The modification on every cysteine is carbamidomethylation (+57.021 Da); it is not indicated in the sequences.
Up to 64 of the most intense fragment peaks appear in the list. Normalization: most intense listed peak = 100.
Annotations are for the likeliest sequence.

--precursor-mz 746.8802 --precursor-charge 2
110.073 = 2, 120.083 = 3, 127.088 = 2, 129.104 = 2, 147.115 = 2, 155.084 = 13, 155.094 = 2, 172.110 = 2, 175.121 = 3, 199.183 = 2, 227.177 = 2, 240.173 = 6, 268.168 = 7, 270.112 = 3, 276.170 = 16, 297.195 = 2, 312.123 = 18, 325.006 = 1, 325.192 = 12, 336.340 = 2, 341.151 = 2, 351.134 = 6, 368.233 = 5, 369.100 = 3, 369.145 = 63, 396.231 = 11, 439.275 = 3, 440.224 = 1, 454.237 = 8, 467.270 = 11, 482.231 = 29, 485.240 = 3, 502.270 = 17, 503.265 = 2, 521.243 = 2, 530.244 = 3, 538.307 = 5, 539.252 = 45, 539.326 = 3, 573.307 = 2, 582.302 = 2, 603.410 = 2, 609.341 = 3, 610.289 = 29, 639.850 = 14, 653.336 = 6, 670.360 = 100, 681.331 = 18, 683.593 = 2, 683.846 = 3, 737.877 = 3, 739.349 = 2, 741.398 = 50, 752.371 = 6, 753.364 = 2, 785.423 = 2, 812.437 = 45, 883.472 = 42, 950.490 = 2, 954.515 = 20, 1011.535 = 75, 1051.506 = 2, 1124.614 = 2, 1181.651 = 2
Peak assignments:
| m/z | ion |
|---|---|
| 175.121 | y1 |
| 276.170 | y2 |
| 502.270 | y4 |
| 573.307 | y5 |
| 670.360 | y6 |
| 741.398 | y7 |
| 812.437 | y8 |
| 883.472 | y9 |
| 954.515 | y10 |
| 1011.535 | y11 |
| 1124.614 | y12 |
| 1181.651 | y13 |
| 639.850 | y14++ |
| 312.123 | b3 |
| 369.145 | b4 |
| 482.231 | b5 |
| 539.252 | b6 |
| 610.289 | b7 |
| 681.331 | b8 |
| 752.371 | b9 |
| 485.240 | y4-NH3 |
| 653.336 | y6-NH3 |
| 351.134 | b4-H2O |
| 521.243 | b6-H2O |
| 341.151 | a4 |
| 454.237 | a5 |
| 737.877 | precursor-H2O++ |
| 127.088 | PG-CO internal |
| 155.084 | PG internal |
| 268.168 | PGL internal |
| 270.112 | DPG internal |
| 325.192 | PGLG internal |
| 396.231 | PGLGA internal |
| 467.270 | PGLGAA internal |
Suggested sequence: [+42.0106]-GDPGLGAAAAPAPETR
Confidence: 0.99
Molecular formula: C63H101N19O23
Calculated mass: 1491.7318 Da
Precursor mass error: +9.4 ppm
Protein: Ras-related protein Rab-32 (RAB32, Q13637)
Residues: 7-22
Observed mass: 1491.746 Da
Order not fixed by the main ion series: G1-D2, P13-E14

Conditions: Sample from Homo sapiens. Frag. method: HCD.